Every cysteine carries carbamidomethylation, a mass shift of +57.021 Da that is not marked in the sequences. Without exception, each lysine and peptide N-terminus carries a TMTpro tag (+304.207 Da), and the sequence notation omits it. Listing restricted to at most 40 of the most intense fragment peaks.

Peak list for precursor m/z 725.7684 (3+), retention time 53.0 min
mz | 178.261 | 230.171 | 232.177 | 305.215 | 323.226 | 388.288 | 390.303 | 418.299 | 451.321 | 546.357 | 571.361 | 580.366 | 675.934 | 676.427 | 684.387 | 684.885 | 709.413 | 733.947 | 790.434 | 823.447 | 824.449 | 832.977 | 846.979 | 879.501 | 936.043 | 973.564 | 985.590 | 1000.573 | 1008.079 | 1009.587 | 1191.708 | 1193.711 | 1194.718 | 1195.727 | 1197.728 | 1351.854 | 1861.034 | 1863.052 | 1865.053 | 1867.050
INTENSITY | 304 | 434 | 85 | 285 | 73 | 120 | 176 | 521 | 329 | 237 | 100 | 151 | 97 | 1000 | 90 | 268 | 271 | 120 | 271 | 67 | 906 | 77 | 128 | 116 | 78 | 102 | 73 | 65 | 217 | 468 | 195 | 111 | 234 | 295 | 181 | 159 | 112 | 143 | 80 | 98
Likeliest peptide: IQYDPIKEEK
Posterior probability: 99%
Mods: only the fixed ones; Elemental formula: C81[13C]21H166N16[15N]6O28; Error: +3.0 ppm; Intensity explained: 49%; Backbone bonds with an ion: 8 of 9; Source protein: Intermembrane lipid transfer protein VPS13A (Vps13a, Q5H8C4); Protein positions: 96-105; Species: Mus musculus; Observed mass: 2174.283 Da
Fragment ions: 305.215 = cleaved tag; 390.303 = a1+; 418.299 = b1+; 451.321 = y1+; 546.357 = b2+; 571.361 = y4++; 580.366 = y2+; 676.427 = y6++; 709.413 = b3+; 733.947 = b7++; 824.449 = b4+; 879.501 = y9++; 1351.854 = y6+

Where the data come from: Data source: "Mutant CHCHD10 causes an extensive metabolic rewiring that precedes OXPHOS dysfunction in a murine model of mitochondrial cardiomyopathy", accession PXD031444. Organism of origin: Mus musculus. Enzyme: trypsin. Spectra from Orbitrap Fusion Lumos, fragmentation method HCD.